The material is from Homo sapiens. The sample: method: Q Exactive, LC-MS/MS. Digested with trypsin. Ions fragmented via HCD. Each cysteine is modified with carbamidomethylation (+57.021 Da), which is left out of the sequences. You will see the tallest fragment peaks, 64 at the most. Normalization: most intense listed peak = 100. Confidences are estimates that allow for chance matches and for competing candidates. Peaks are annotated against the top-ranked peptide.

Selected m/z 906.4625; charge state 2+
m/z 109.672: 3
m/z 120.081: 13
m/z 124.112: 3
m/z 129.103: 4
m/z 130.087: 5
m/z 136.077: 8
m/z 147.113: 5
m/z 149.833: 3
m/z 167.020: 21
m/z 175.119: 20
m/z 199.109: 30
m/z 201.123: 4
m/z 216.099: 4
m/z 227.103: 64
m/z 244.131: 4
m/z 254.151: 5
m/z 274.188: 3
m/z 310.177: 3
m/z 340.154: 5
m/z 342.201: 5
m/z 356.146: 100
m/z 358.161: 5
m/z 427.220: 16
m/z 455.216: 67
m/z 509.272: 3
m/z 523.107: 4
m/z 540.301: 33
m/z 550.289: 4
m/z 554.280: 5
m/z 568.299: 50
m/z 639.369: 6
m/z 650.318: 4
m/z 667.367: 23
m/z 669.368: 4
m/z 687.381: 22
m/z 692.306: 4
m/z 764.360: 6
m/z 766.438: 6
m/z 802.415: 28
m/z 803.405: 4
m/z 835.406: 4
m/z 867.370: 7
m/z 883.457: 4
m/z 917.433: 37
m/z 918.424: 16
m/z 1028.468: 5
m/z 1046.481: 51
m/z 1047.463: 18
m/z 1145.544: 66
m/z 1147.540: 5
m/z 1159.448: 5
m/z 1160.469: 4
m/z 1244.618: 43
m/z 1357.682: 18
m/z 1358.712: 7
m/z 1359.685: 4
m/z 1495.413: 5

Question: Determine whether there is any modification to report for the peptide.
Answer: Affirmative: deamidation on N9.

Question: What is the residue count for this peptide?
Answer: It contains 16 residues.

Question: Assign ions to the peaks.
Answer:
175.119,y1 +R
274.188,y2 +V
687.381,y6
802.415,y7 +D
917.433,y8 +N[Deamidated]
1046.481,y9 +E
1145.544,y10 +V
1244.618,y11 +V
227.103,b2 +PE
356.146,b3 +E
455.216,b4 +V
568.299,b5 +L
667.367,b6 +V
766.438,b7 +V
669.368,y6-H2O
1028.468,y9-H2O
550.289,b5-H2O
199.109,a2
427.220,a4
540.301,a5
639.369,a6
340.154,int EEV-H2O
342.201,int EVL
358.161,int EEV

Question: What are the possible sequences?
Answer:
- PEEVLVVEN[Deamidated]DQGEVVR: 99%

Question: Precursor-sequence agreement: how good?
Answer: Error +8.6 ppm vs. calculated m/z 906.4547.

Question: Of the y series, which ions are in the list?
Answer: y1, y2, y6, y7, y8, y9, y10 and y11.

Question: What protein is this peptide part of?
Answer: Exportin-1 (XPO1, O14980), residues 427 to 442.